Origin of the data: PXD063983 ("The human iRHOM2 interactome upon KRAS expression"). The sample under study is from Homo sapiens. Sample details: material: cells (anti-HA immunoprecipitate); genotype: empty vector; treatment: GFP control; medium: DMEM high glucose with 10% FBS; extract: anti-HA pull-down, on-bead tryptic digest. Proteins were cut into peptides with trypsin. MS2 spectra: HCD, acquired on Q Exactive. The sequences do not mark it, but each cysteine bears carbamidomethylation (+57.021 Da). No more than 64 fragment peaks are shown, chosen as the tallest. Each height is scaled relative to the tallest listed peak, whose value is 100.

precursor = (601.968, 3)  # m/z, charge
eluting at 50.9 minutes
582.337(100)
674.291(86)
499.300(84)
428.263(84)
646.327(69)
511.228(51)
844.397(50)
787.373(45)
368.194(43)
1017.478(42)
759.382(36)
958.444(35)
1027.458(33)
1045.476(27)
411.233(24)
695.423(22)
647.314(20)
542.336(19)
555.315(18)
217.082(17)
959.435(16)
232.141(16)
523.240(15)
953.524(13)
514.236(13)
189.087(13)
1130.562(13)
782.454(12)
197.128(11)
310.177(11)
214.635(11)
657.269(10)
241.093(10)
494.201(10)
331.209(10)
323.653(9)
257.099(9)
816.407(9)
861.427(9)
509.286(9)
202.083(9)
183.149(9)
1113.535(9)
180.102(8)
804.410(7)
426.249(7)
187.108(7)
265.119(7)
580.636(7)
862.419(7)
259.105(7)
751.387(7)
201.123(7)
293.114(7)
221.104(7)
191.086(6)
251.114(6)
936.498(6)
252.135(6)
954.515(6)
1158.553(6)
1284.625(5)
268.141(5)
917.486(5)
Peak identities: 232.14 = y2 +GR, 331.21 = y3 +V, 428.26 = y4 +P, 214.64 = y4²⁺, 499.30 = y5 +A, 268.14 = b2 +[Gln->pyro-Glu]-QR, 511.23 = b4 +EN, 674.29 = b5 +Y, 787.37 = b6 +L, 844.40 = b7 +G, 958.44 = b8 +N, 1045.48 = b9 +S, 523.24 = b9²⁺, 1158.55 = b10 +L, 411.23 = y4-NH3, 582.34 = y6-CH4SO, 695.42 = y7-CH4SO, 782.45 = y8-CH4SO, 953.52 = y10-CH4SO, 251.11 = b2-NH3, 494.20 = b4-NH3, 657.27 = b5-NH3, 1027.46 = b9-H2O, 514.24 = b9-H2O²⁺, 759.38 = a6, 816.41 = a7, 1017.48 = a9, 1130.56 = a10, 580.64 = precursor-CH4SO³⁺, 197.13 = int PV, 201.12 = int SL, 202.08 = int NS, 241.09 = int GNS-H2O, 259.11 = int GNS
Match: [Gln->pyro-Glu]-QRENYLGNSLM[Oxidation]APVGR
Posterior probability: 99%
Mods: cyclisation to pyroglutamate on the N-terminus and oxidation on M11
Molecular formula: C76H122N24O25S
Monoisotopic mass: 1802.8734 Da
Backbone bonds with an ion: 12 of 15
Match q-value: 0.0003
Source protein: Multiple myeloma tumor-associated protein 2 (MMTAG2, Q9BU76)
Residues: 26-41
Species: Homo sapiens
Observed mass: 1802.882 Da